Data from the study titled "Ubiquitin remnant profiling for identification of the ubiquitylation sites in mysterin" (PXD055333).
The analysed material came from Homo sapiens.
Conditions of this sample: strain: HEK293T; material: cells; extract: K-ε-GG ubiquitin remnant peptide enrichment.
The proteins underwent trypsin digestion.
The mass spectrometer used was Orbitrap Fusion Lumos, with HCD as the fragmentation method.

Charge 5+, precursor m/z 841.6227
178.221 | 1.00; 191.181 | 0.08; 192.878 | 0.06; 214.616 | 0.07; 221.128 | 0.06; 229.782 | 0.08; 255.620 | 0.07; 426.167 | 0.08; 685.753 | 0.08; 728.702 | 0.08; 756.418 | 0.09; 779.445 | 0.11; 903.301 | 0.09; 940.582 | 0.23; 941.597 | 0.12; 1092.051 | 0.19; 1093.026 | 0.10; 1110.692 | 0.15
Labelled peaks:
940.582: y(7)
1110.692: y(9) +GL
1092.051: y(18)^2
Candidate peptides:
#1 C[+57.0215]SEGSFLLTTFPRPVTVEPMDQLDDEEGLPEK[+114.0429]LVIK - 55%
#2 C[+57.0215]SEGSFLLTTFPRPVTVEPMDQLDDEEGLPEKLVIK[+114.0429] - 5%
Localization is not certain.